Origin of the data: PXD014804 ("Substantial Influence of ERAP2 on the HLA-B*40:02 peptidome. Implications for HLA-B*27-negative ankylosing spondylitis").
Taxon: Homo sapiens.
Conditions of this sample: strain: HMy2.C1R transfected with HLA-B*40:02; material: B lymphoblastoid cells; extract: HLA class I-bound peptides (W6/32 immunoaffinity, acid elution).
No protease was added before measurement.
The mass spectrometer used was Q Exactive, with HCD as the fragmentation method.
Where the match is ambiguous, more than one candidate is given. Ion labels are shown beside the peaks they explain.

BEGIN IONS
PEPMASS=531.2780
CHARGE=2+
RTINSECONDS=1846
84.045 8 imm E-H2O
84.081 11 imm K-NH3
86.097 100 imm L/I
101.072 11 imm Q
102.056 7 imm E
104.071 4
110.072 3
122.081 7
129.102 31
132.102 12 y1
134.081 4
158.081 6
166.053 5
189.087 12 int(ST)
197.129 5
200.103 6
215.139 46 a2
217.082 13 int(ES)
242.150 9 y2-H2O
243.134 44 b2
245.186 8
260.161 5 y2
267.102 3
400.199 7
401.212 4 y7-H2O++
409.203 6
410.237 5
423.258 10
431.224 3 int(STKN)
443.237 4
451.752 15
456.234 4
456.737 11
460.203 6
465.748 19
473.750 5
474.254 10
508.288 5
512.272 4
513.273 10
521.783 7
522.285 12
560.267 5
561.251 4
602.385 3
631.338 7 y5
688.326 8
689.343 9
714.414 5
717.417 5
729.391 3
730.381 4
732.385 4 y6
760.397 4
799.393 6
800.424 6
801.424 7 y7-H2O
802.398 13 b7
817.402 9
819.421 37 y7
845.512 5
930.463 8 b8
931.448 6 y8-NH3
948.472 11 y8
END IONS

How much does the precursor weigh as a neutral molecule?
(m/z − 1.00728) × 2 = 1060.541 Da.

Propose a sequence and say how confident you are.
IESTKNEQL
Certainty: very high, 99%

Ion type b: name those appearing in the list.
b2, b7 and b8.

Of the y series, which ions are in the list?
y1, y2, y5, y6, y7 and y8.

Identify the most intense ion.
You are looking at imm L/I at m/z 86.097, which corresponds to the immonium ion of leucine or isoleucine.